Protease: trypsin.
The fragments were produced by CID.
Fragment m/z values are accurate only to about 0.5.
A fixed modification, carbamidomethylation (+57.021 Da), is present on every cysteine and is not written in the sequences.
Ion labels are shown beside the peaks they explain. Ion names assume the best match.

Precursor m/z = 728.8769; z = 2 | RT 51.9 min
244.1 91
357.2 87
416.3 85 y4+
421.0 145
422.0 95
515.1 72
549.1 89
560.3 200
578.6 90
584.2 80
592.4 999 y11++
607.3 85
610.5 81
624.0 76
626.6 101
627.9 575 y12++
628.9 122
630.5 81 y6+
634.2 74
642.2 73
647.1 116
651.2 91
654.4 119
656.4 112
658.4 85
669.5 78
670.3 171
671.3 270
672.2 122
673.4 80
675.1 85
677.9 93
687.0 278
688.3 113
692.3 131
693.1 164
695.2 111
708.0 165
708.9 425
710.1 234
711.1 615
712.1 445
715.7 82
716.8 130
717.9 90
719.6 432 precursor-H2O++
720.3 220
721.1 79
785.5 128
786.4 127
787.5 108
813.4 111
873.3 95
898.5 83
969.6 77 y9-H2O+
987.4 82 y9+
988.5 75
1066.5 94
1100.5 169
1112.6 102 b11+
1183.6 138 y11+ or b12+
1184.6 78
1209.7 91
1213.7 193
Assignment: AMAPVEEVDVAAVR
ID confidence: 99%
Modified residues: none
Elemental formula: C62H105N17O21S
Calculated monoisotopic mass: 1455.7392 Da
Error: +0.1 ppm
Explained intensity: 25%
Order not fixed by the main ion series: A1-M2, P4-V5, E6-V8, D9-V10, A12-R14